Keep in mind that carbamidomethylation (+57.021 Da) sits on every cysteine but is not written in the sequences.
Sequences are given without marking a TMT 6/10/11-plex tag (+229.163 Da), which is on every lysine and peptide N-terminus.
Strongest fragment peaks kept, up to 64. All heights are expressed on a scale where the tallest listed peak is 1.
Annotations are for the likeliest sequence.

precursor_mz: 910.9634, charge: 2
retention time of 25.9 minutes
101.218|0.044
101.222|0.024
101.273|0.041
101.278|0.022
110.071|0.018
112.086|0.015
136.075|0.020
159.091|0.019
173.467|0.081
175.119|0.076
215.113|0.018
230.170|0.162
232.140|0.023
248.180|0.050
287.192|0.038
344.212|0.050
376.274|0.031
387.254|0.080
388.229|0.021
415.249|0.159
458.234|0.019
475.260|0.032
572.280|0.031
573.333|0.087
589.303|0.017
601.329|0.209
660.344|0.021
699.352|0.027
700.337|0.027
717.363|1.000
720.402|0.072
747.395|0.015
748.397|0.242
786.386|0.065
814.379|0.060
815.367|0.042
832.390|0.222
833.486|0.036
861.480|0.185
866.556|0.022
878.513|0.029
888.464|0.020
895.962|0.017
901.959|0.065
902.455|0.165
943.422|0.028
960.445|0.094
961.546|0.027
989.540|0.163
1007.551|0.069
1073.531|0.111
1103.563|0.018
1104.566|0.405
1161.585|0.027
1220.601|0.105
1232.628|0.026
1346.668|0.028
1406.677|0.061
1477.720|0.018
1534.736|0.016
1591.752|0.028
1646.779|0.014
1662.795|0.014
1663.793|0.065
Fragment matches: 175.12 (y1 +R); 232.14 (y2 +G); 388.23 (y4 +GV); 475.26 (y5 +S); 589.30 (y6 +N); 660.34 (y7 +A); 717.36 (y8 +G); 832.39 (y9 +N(deam)); 960.45 (y10 +Q); 1073.53 (y11 +L); 1220.60 (y12 +F); 1406.68 (y13 +W); 1477.72 (y14 +A); 1534.74 (y15 +G); 287.19 (b1 +G); 344.21 (b2 +G); 415.25 (b3 +A); 601.33 (b4 +W); 748.40 (b5 +F); 861.48 (b6 +L); 989.54 (b7 +Q); 1104.57 (b8 +N(deam)); 1161.59 (b9 +G); 1232.63 (b10 +A); 1346.67 (b11 +N); 215.11 (y2-NH3); 458.23 (y5-NH3); 572.28 (y6-NH3); 699.35 (y8-H2O); 700.34 (y8-NH3); 814.38 (y9-H2O); 815.37 (y9-NH3); 943.42 (y10-NH3); 387.25 (a3); 573.33 (a4); 720.40 (a5); 833.49 (a6); 961.55 (a7); 901.96 (parent-H2O^2); 902.46 (parent-NH3^2); 112.09 (imm. R-NH3); 159.09 (imm. W); 230.17 (intact tag)
Possible sequences:
1. GGAWFLQN(deam)GANSGVGR (99%)
Modifications: deamidation on N8; Theoretical neutral mass: 1819.9168 Da; Cleavages seen: 14 of 15; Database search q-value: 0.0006; Source protein: enoyl-[acyl-carrier-protein] reductase (CTHT_0013250, G0S1D9); Taxon: Chaetomium thermophilum; Observed mass: 1819.912 Da; Order not fixed by the main ion series: G13-V14

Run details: The sample was taken from Thermochaetoides thermophila. Sample details: strain: CGMCC 3.17990; material: mycelium; medium: CCM medium; time: 3 days growth; temperature: 30, 50 and 55 °C mixed in one TMT set; fraction: 15. The digesting enzyme was trypsin. Recorded with HCD fragmentation (instrument: Q Exactive Plus).